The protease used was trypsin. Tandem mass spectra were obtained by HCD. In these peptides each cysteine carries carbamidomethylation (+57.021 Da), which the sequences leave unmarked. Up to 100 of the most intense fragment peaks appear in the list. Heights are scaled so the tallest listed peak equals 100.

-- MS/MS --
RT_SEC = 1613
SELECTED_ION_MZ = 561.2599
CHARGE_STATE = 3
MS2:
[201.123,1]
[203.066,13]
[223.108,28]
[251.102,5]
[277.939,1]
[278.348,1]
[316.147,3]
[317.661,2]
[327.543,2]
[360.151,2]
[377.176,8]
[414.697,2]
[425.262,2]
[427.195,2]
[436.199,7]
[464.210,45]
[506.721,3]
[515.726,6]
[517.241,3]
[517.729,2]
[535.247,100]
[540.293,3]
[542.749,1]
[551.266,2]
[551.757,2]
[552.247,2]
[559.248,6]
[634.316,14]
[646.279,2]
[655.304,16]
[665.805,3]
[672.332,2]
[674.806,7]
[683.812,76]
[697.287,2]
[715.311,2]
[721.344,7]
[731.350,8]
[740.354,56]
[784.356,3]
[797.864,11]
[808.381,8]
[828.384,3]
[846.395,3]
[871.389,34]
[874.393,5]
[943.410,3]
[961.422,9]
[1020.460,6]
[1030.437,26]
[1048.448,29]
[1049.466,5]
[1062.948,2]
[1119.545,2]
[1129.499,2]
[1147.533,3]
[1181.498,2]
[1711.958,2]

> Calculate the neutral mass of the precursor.
Neutral mass: 1680.758 Da; formula: (m/z − 1.00728) × 3.

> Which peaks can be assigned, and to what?
203.066 [b2], 316.147 [b3], 317.661 [y6++], 360.151 [y3-NH3], 377.176 [y3], 464.210 [y4], 515.726 [b10-H2O++], 517.241 [y5-H2O], 517.729 [y10-H2O++], 535.247 [y5], 634.316 [y6], 655.304 [y12++], 674.806 [y13-H2O++], 683.812 [y13++], 721.344 [y7], 731.350 [y14-H2O++], 740.354 [y14++], 797.864 [y15++], 808.381 [y8], 846.395 [a8], 874.393 [b8], 943.410 [b9-H2O], 961.422 [b9], 1020.460 [a10], 1030.437 [b10-H2O], 1048.448 [b10], 1129.499 [b11-H2O], 1147.533 [b11]

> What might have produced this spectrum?
- SDLGTREDSSVASSDR, 0.99

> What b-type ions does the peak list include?
b2, b3, b8, b9, b10 and b11.

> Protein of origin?
Transcription regulator protein BACH1 (BACH1, O14867), residues 371 to 386.

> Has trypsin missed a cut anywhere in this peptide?
Missed after R6; count 1.